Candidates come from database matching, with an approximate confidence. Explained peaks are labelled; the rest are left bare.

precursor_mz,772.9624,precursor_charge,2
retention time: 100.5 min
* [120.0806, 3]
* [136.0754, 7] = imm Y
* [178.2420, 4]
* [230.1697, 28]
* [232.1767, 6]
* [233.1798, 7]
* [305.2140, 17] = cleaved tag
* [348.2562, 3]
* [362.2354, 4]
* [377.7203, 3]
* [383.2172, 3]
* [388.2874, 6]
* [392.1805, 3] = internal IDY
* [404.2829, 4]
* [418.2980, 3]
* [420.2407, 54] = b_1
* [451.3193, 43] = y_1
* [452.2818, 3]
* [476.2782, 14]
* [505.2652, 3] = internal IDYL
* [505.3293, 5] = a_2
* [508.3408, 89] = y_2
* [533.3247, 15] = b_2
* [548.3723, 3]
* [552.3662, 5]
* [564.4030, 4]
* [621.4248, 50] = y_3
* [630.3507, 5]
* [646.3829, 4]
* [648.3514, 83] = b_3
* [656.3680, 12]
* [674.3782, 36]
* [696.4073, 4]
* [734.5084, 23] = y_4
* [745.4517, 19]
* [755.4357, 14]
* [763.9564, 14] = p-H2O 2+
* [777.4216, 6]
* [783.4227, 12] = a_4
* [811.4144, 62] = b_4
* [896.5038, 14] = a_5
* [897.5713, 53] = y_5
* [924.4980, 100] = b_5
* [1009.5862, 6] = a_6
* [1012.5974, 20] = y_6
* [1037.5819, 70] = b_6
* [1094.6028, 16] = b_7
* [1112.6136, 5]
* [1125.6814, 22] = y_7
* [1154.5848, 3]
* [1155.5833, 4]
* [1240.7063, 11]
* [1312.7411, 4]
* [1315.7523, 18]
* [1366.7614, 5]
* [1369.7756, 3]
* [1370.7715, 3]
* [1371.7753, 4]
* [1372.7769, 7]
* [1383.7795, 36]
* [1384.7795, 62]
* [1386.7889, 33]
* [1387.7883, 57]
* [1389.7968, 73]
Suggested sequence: [TMTpro]-DIDYLIGK[TMTpro] (0.99)
PTMs: a TMTpro tag on the N-terminus and a TMTpro tag on K8
Molecular formula: C59[13C]14H119N11[15N]4O20
Error: -0.3 ppm
Intensity explained: 59%
Precursor neutral mass: 1543.910 Da
Order not shown by the fragments: none

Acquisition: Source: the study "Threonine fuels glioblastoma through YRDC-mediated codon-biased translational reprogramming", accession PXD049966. Species of origin: Homo sapiens. Conditions of this sample: strain: GSC456; material: glioblastoma stem cells; health: glioblastoma; fraction: 04. enzyme=trypsin. Which instrument and fragmentation? Orbitrap Fusion Lumos and HCD.